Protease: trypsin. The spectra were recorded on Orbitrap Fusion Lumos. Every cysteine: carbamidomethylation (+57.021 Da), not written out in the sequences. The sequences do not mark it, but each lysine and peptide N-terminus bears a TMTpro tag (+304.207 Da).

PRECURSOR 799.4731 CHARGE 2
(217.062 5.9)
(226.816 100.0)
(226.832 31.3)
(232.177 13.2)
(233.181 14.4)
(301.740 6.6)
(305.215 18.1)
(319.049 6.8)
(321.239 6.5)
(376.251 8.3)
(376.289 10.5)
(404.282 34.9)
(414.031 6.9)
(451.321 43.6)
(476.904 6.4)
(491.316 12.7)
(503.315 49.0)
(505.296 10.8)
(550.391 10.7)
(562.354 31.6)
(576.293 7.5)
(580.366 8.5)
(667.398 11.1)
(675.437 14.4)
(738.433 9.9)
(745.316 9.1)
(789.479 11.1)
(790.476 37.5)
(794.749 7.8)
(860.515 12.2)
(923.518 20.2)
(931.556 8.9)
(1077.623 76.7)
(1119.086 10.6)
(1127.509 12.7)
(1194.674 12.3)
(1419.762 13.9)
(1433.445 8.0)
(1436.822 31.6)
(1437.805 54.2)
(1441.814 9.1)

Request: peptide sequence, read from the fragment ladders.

A precursor at m/z 799.4731 with charge 2+ means a neutral mass of 1596.932 Da.

y series, read from the C-terminus, beginning at water plus a proton (19.018):
y1 451.321: +432.303 = K(+304.21)
y2 580.366: +129.045 = E
y3 667.398: +87.032 = S
y4 738.433: +71.035 = A
y6 923.518: +185.085 = a gap, perhaps A + N, or G + Q
y 1194.674: +271.156 = a gap, left open
Going from the last y ion to the whole peptide (MH+): 403.26 = V with the terminal +304.21

b ladder, starting at 1.007 for a proton, read from the N-terminus:
b1 404.282: +403.275 = V with the terminal +304.21
b2 491.316: +87.034 = S
b3 562.354: +71.038 = A
b4 675.437: +113.083 = L/I
b5 789.479: +114.042 = N
b6 860.515: +71.036 = A
b7 931.556: +71.041 = A
Beyond the last b ion, up to the whole peptide (MH+, less water): 648.37 = a gap, left open

Assigned peptide VSAINAASEK, theoretical mass 1596.933 Da. The ladders do not distinguish L from I.

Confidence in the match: secure
Interpreted peaks: [(305.215, "cleaved tag"), (376.289, "a1"), (404.282, "b1"), (451.321, "y1"), (491.316, "b2"), (562.354, "b3"), (580.366, "y2"), (667.398, "y3"), (675.437, "b4"), (738.433, "y4"), (789.479, "b5"), (790.476, "precursor-H2O++"), (860.515, "b6"), (923.518, "y6"), (931.556, "b7"), (1194.674, "y9")]